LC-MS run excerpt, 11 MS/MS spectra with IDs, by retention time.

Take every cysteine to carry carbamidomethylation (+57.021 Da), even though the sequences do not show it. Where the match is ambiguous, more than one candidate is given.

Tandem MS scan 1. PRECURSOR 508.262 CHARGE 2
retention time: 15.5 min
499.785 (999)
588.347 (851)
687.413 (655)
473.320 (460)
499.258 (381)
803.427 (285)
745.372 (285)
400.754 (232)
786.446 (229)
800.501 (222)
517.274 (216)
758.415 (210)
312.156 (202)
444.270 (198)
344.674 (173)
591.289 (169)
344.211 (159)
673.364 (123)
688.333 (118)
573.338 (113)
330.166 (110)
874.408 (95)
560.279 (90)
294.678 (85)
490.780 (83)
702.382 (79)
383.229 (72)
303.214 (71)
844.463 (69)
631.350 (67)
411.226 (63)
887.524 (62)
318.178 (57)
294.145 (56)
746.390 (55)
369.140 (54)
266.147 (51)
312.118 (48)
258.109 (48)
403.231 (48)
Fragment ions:
m/z 258.109: b2
m/z 369.140: b3-17
m/z 403.231: y3
m/z 517.274: y4
m/z 758.415: y6
Possible sequences:
1) EQQINLDR, probability 0.90
Molecular formula: C41H70N14O16
Cleavages seen: 3 of 7
Observed mass: 1014.509 Da
Likely co-fragmented peptide: VLTEAAINGK (2+), giving y3 318.178, y6 573.338, y7 702.382, y8 803.427

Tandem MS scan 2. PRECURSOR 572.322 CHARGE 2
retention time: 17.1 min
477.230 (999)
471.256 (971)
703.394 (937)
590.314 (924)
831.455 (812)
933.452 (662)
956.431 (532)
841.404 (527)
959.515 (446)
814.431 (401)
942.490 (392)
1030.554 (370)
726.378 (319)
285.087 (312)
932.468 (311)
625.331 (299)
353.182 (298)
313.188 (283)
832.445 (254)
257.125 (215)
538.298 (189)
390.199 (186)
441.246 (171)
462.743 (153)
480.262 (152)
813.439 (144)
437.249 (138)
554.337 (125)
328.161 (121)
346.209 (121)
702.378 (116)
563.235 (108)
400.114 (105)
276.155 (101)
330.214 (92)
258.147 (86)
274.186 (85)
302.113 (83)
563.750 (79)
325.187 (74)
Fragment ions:
m/z 257.125: QQ internal
m/z 258.147: y2-18
m/z 276.155: y2
m/z 313.188: b3
m/z 328.161: AQQ internal
m/z 390.199: y3
m/z 441.246: b4
m/z 471.256: y8-18^2
m/z 477.230: y4
m/z 480.262: y8^2
m/z 590.314: y5
m/z 703.394: y6
m/z 813.439: y7-18
m/z 814.431: y7-17
m/z 831.455: y7
m/z 942.490: y8-17
m/z 959.515: y8
m/z 1030.554: y9
Possible sequences:
1) LAQQLLSNEK, probability 0.99
Molecular formula: C49H86N14O17
Cleavages seen: 8 of 9
Observed mass: 1142.629 Da

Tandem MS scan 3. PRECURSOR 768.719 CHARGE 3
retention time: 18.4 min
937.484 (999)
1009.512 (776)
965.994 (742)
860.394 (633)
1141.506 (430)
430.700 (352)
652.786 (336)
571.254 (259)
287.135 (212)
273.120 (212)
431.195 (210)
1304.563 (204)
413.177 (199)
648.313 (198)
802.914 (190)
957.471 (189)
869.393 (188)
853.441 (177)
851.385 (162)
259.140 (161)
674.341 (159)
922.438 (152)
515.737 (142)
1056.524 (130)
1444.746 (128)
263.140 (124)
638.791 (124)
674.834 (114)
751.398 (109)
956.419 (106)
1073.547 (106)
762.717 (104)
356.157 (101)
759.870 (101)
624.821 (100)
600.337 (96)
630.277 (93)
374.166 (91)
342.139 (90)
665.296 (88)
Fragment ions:
m/z 259.140: a4
m/z 273.120: GGAS internal
m/z 287.135: b4
m/z 356.157: b5-18
m/z 374.166: b5
m/z 413.177: b6-18
m/z 430.700: y8^2
m/z 624.821: b14^2
m/z 648.313: y6
m/z 674.341: y13^2
m/z 762.717: precursor-18^3
m/z 802.914: y15^2
m/z 853.441: y16^2
m/z 860.394: y8
m/z 937.484: y18^2
m/z 957.471: b11
m/z 965.994: y19^2
m/z 1009.512: y20^2
m/z 1056.524: y10
m/z 1073.547: y22^2
m/z 1444.746: b16
Possible sequences:
1) TGGASGPATTRPPPPVPDSAMPSR, probability 0.90
Molecular formula: C97H158N30O33S
Cleavages seen: 10 of 23
Observed mass: 2303.135 Da

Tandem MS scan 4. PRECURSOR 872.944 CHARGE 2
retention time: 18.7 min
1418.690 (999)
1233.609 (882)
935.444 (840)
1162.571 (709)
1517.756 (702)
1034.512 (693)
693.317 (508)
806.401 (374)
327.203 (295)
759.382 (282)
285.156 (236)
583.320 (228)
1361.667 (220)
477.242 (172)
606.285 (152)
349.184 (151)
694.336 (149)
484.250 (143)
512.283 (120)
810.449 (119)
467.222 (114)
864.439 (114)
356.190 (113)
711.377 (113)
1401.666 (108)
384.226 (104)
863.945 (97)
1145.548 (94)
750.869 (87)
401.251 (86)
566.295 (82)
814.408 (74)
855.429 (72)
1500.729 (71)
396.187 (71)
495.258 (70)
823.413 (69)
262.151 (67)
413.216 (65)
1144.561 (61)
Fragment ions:
m/z 262.151: y2
m/z 285.156: QVG internal
m/z 327.203: b3
m/z 349.184: y3
m/z 356.190: VGQA internal
m/z 384.226: b4
m/z 413.216: QVGQ internal
m/z 477.242: y4
m/z 495.258: b5-17
m/z 512.283: b5
m/z 566.295: b6-17
m/z 583.320: b6
m/z 606.285: y5
m/z 693.317: y6
m/z 711.377: b7
m/z 750.869: y14-17^2
m/z 759.382: y14^2
m/z 806.401: y7
m/z 810.449: b8
m/z 814.408: y15-18^2
m/z 823.413: y15^2
m/z 863.945: precursor-18^2
m/z 864.439: precursor-17^2
m/z 935.444: y8
m/z 1034.512: y9
m/z 1144.561: y10-18
m/z 1145.548: y10-17
m/z 1162.571: y10
m/z 1233.609: y11
m/z 1361.667: y12
m/z 1401.666: y13-17
m/z 1418.690: y13
m/z 1500.729: y14-17
m/z 1517.756: y14
Possible sequences:
1) VQVGQAQVELSEQSSR, probability 0.99
Molecular formula: C71H121N23O28
Cleavages seen: 14 of 15
Observed mass: 1743.873 Da

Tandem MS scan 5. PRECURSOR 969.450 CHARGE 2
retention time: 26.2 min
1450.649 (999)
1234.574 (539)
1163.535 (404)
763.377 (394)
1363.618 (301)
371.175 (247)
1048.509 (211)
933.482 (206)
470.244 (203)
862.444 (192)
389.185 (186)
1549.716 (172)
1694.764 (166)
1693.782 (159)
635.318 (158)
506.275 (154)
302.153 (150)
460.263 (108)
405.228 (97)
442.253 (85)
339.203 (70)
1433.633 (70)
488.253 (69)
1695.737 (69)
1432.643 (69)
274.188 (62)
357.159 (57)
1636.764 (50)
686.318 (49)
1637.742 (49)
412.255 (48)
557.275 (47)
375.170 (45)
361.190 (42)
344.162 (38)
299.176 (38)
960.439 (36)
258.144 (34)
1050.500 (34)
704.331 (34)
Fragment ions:
m/z 258.144: LGS internal
m/z 274.188: y2
m/z 302.153: b3
m/z 361.190: a4
m/z 371.175: b4-18
m/z 389.185: b4
m/z 405.228: y3
m/z 470.244: b5-18
m/z 488.253: b5
m/z 506.275: y4
m/z 557.275: b6-18
m/z 635.318: y5
m/z 686.318: b7-18
m/z 704.331: b7
m/z 763.377: y6
m/z 862.444: y7
m/z 933.482: y8
m/z 960.439: precursor-18^2
m/z 1048.509: y9
m/z 1163.535: y10
m/z 1234.574: y11
m/z 1363.618: y12
m/z 1433.633: y13-17
m/z 1450.649: y13
m/z 1549.716: y14
m/z 1693.782: y16
Possible sequences:
1) MLGSVSEADDAVQETMVR, probability 0.99
Molecular formula: C78H132N22O31S2
Cleavages seen: 15 of 17
Observed mass: 1936.885 Da

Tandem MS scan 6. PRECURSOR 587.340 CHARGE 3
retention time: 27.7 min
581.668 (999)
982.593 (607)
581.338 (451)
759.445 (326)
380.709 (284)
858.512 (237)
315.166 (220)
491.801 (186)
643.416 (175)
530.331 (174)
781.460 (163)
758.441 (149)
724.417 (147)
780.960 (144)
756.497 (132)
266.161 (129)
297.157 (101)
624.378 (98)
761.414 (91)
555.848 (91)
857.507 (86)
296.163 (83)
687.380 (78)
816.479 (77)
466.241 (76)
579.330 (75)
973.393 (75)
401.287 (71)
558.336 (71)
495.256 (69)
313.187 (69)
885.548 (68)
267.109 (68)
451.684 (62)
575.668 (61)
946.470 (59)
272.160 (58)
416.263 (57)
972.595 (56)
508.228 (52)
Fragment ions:
m/z 266.161: HK internal
m/z 267.109: EH internal
m/z 296.163: b3-17
m/z 313.187: b3
m/z 380.709: b7-18^2
m/z 401.287: y3
m/z 466.241: AEHK internal
m/z 491.801: y8^2
m/z 495.256: b5-18
m/z 530.331: y4
m/z 555.848: y9^2
m/z 581.338: precursor-18^3
m/z 581.668: precursor-17^3
m/z 624.378: y10^2
m/z 643.416: y5
m/z 724.417: y12^2
m/z 756.497: y6
m/z 780.960: y13^2
m/z 781.460: y13^2 isotope
m/z 816.479: y14^2
m/z 885.548: y7
m/z 982.593: y8
Possible sequences:
1) QALAEHKPELLELLR, probability 0.99
Molecular formula: C79H134N22O23
Cleavages seen: 11 of 14
Observed mass: 1758.998 Da

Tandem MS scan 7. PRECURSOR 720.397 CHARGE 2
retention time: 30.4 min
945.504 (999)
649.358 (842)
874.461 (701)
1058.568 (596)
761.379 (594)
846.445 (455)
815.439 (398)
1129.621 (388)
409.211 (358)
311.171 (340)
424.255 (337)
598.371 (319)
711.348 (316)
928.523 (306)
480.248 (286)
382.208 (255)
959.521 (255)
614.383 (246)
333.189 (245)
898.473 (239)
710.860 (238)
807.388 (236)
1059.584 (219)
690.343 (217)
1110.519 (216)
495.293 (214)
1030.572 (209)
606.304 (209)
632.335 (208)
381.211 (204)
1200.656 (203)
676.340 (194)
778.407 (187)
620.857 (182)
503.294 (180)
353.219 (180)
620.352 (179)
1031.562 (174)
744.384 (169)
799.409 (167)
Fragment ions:
m/z 311.171: b4
m/z 333.189: y3
m/z 353.219: PAAL internal
m/z 382.208: b5
m/z 424.255: PAALA internal
m/z 495.293: b6
m/z 503.294: y5
m/z 632.335: y6
m/z 649.358: y13^2
m/z 761.379: y7
m/z 874.461: y8
m/z 945.504: y9
m/z 1129.621: y11
m/z 1200.656: y12
Possible sequences:
1) AAPAALALEEAVASR, probability 0.99
Molecular formula: C62H106N18O21
Cleavages seen: 10 of 14
Observed mass: 1438.779 Da

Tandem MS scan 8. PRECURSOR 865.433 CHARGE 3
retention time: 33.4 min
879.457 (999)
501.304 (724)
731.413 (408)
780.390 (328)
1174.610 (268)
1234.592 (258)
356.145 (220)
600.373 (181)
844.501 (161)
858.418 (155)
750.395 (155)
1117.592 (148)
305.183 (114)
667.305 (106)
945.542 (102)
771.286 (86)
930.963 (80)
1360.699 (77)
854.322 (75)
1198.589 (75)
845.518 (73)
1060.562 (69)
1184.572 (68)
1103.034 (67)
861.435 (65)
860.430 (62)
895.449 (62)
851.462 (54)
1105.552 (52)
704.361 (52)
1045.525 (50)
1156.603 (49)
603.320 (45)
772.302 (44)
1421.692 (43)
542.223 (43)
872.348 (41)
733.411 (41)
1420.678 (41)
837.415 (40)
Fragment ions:
m/z 305.183: y3
m/z 356.145: PEE internal
m/z 501.304: y5
m/z 542.223: PEEW internal
m/z 600.373: y6
m/z 667.305: b6
m/z 731.413: y7
m/z 780.390: b7
m/z 844.501: y8
m/z 851.462: a8
m/z 858.418: y16^2
m/z 879.457: b8
m/z 945.542: y9
m/z 1060.562: y10
m/z 1105.552: b10
m/z 1117.592: y11
m/z 1156.603: y12-18
m/z 1174.610: y12
m/z 1234.592: b11
m/z 1360.699: y13
m/z 1420.678: b12
m/z 1421.692: b12 isotope
Possible sequences:
1) DLATHELVPEEWGGDTIMVPVSAK, probability 0.99
Molecular formula: C115H180N28O38S
Cleavages seen: 14 of 23
Observed mass: 2593.277 Da

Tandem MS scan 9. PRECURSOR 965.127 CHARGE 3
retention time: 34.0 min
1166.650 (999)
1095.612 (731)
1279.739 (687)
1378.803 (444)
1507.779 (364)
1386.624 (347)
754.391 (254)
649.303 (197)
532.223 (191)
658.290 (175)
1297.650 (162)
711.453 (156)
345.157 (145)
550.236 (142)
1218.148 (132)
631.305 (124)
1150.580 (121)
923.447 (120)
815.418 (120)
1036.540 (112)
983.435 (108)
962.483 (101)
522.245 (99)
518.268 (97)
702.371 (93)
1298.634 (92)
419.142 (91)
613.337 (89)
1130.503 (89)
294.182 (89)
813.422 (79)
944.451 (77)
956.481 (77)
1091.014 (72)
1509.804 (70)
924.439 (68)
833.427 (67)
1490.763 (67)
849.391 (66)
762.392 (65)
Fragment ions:
m/z 294.182: y2
m/z 658.290: b12^2
m/z 754.391: y13^2
m/z 923.447: y8
m/z 983.435: b9
m/z 1036.540: y9
m/z 1130.503: b10
m/z 1150.580: y10
m/z 1297.650: y11
m/z 1386.624: b13
m/z 1490.763: y13-17
m/z 1507.779: y13
Possible sequences:
1) VLHVDSGDCFQGAPIFNLNTGEVEFK, probability 0.90
Molecular formula: C129H193N33O41S
Cleavages seen: 9 of 25
Observed mass: 2892.359 Da

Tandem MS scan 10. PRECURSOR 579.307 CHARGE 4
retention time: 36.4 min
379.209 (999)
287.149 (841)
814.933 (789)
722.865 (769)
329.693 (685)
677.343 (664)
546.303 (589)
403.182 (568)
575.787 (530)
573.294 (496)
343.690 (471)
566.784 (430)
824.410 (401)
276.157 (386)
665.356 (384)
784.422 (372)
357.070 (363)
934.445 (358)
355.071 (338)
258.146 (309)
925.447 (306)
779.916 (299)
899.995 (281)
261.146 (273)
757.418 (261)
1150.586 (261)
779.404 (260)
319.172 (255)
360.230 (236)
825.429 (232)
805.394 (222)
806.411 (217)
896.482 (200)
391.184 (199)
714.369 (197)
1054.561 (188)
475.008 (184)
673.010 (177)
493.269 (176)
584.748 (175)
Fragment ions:
m/z 258.146: y2-18
m/z 276.157: y2
m/z 287.149: b6^2
m/z 343.690: b7^2
m/z 379.209: b8^2
m/z 391.184: y3
m/z 403.182: b4
m/z 493.269: b10^2
m/z 573.294: b6
m/z 665.356: y12^2
m/z 722.865: y13^2
m/z 757.418: b8
m/z 779.404: y14^2
m/z 806.411: y15-17^2
m/z 814.933: y15^2
m/z 899.995: y17^2
Possible sequences:
1) HGAHLGIALDGDADRLIVVDEK, probability 0.90
Molecular formula: C100H164N30O33
Cleavages seen: 9 of 21
Observed mass: 2313.199 Da
Likely co-fragmented peptide: VLFVEPQTFMNLSGR (3+), giving y3 319.172, b3 360.230, y5 546.303, y6 677.343, y7 824.410

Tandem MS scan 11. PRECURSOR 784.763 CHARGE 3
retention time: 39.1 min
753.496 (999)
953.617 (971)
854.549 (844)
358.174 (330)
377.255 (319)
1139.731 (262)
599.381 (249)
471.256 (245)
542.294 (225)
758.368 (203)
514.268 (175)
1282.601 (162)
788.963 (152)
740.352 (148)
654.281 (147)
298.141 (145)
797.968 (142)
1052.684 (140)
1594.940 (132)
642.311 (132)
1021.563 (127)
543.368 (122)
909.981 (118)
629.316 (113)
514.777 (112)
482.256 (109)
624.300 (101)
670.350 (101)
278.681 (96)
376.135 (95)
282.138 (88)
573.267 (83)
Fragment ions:
m/z 298.141: PEA internal
m/z 358.174: b4
m/z 377.255: y7^2
m/z 471.256: b5
m/z 542.294: b6
m/z 543.368: y5
m/z 629.316: b7
m/z 740.352: b8-18
m/z 753.496: y7
m/z 758.368: b8
m/z 788.963: y16-18^2
m/z 797.968: y16^2
m/z 854.549: y8
m/z 953.617: y9
m/z 1052.684: y10
m/z 1139.731: y11
m/z 1282.601: b14-18
m/z 1594.940: y16
Possible sequences:
1) ASQALASEPEASASVVTPIAALLR, probability 0.90
Molecular formula: C102H174N28O35
Cleavages seen: 11 of 23
Observed mass: 2351.267 Da

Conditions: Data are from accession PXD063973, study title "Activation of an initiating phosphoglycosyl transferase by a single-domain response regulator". Organism(s): Myxococcus xanthus DK 1622. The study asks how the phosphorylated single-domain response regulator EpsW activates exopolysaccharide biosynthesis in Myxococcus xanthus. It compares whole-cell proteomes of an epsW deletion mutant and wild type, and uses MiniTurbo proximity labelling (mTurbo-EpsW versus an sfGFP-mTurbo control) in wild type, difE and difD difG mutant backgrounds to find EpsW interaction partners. Sample conditions: strain: DK1622 background; material: cells. Proteins were proteolysed with trypsin. Note that the data were acquired on Orbitrap Exploris 480 with HCD fragmentation.